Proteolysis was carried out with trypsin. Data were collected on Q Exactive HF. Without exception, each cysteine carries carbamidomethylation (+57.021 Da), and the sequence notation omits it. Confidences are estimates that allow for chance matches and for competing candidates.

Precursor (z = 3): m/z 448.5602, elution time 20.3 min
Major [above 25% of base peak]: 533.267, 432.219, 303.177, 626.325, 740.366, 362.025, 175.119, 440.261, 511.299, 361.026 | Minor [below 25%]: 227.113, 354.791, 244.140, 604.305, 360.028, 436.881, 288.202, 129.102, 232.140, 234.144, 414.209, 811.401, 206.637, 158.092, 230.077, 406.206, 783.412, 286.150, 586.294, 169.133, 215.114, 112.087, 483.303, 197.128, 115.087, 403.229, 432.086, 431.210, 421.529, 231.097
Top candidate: SRPVADNATEAGR
Confidence: 0.99
Mods: none
Formula: C53H90N20O21
Error: -0.1 ppm
Share of listed intensity explained: 76%
Labelled peaks: 175.119 (y_1+ +R), 232.140 (y_2+ +G), 303.177 (y_3+ +A), 432.219 (y_4+ +E), 533.267 (y_5+ +T), 604.305 (y_6+ +A), 244.140 (b_2+ +SR), 440.261 (b_4+ +PV), 511.299 (b_5+ +A), 626.325 (b_6+ +D), 740.366 (b_7+ +N), 811.401 (b_8+ +A), 406.206 (b_8++), 158.092 (y_1-NH3+), 215.114 (y_2-NH3+), 286.150 (y_3-NH3+), 414.209 (y_4-H2O+), 586.294 (y_6-H2O+), 227.113 (b_2-NH3+), 483.303 (a_5+), 783.412 (a_8+), 169.133 (PV-CO internal), 197.128 (PV internal), 230.077 (DN internal), 231.097 (TE internal), 112.087 (imm(R-NH3))